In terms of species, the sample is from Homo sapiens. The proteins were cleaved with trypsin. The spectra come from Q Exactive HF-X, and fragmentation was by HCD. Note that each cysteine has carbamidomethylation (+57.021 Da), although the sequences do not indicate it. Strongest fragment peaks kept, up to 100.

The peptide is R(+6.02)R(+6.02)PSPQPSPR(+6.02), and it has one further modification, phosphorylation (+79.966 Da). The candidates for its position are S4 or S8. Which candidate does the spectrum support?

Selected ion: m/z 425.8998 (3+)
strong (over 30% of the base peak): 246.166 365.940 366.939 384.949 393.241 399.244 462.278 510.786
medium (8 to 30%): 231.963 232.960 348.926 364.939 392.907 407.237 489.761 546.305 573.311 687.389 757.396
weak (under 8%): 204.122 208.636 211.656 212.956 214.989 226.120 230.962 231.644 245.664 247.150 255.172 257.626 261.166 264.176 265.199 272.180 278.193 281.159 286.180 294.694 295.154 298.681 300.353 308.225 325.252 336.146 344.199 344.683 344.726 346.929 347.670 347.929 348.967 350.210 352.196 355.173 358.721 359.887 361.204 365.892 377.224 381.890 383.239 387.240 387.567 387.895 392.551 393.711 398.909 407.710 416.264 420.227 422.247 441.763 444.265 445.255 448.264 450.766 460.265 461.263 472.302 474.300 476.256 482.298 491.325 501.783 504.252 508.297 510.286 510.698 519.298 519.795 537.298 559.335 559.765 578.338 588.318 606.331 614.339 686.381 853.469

site: S4 | peptide: R(+6.02)R(+6.02)PS(+79.97)PQPSPR(+6.02). When tested against b6++ at 407.710, y4 at 462.278 and y6 at 687.389, the placement at S4 holds and the placement at S8 does not.

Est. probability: 99%
Marked peaks: [(211.656, "b3++"), (231.644, "y4++"), (246.166, "b4-H3PO4++"), (261.166, "y2-NH3"), (278.193, "y2"), (294.694, "b5-H3PO4++"), (295.154, "b4++"), (308.225, "b2-NH3"), (325.252, "b2"), (344.199, "y6++"), (358.721, "b6-H3PO4++"), (393.241, "precursor-H3PO4+++"), (407.710, "b6++"), (420.227, "precursor-NH3+++"), (444.265, "y4-H2O"), (445.255, "y4-NH3"), (450.766, "b8-H3PO4++"), (462.278, "y4"), (491.325, "b4-H3PO4"), (508.297, "y9-H3PO4++"), (573.311, "y5-NH3"), (687.389, "y6"), (853.469, "y8-H3PO4")]